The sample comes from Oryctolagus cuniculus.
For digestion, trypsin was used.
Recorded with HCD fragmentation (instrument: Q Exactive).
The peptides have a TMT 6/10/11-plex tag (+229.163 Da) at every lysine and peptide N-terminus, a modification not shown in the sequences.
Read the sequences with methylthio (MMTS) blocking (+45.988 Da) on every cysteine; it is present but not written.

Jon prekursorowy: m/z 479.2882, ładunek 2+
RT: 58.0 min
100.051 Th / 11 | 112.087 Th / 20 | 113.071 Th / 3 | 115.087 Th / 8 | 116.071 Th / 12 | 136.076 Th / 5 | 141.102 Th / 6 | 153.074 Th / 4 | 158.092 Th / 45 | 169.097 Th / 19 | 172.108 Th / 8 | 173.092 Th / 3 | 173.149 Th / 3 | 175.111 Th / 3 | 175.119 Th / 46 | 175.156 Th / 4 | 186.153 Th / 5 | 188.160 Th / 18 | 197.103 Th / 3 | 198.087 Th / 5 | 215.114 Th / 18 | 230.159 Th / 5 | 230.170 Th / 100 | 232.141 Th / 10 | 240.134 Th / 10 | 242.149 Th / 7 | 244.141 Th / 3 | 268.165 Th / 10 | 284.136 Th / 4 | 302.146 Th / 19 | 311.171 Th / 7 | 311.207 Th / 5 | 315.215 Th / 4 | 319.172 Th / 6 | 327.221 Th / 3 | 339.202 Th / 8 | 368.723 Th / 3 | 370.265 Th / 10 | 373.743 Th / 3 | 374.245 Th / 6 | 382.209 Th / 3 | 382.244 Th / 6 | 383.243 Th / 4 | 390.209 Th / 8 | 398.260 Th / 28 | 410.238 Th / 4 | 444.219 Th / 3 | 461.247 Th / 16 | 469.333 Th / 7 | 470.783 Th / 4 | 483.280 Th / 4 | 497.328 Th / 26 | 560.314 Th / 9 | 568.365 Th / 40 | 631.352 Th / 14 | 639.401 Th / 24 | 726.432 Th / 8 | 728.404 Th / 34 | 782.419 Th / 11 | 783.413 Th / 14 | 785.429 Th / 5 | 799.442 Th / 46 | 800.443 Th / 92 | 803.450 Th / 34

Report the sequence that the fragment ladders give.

At charge 2+, a precursor m/z of 479.2882 gives a neutral mass of 956.562 Da.

y ladder as read from the C-terminus, with water plus a proton (19.018) as the base:
y1 175.119: +156.101 = R
y2 232.141: +57.022 = G
y3 319.172: +87.031 = S
y4 390.209: +71.037 = A
y5 461.247: +71.038 = A
y6 560.314: +99.067 = V
y7 631.352: +71.038 = A
From the end of the y ladder to the whole peptide (MH+): 326.22 = P with the terminal +229.16

The b ladder begins at 1.007 (a proton) and is read from the N-terminus:
b1 327.221: +326.214 = P with the terminal +229.16
b2 398.260: +71.039 = A
b3 497.328: +99.068 = V
b4 568.365: +71.037 = A
b5 639.401: +71.036 = A
b6 726.432: +87.031 = S
Gap from the last b ion to MH+ - H2O: 213.13 = a gap, perhaps G + R, or N + V

This spectrum was matched to PAVAASGR, which has a computed mass of 956.561 Da.

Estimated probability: 0.99
Fragment assignments:
m/z 175.119: y1
m/z 232.141: y2
m/z 319.172: y3
m/z 390.209: y4
m/z 461.247: y5
m/z 560.314: y6
m/z 631.352: y7
m/z 327.221: b1
m/z 398.260: b2
m/z 497.328: b3
m/z 568.365: b4
m/z 639.401: b5
m/z 726.432: b6
m/z 158.092: y1-NH3
m/z 215.114: y2-NH3
m/z 302.146: y3-NH3
m/z 444.219: y5-NH3
m/z 370.265: a2
m/z 469.333: a3
m/z 242.149: int(AVA)
m/z 112.087: immonium R-NH3
m/z 230.170: cleaved tag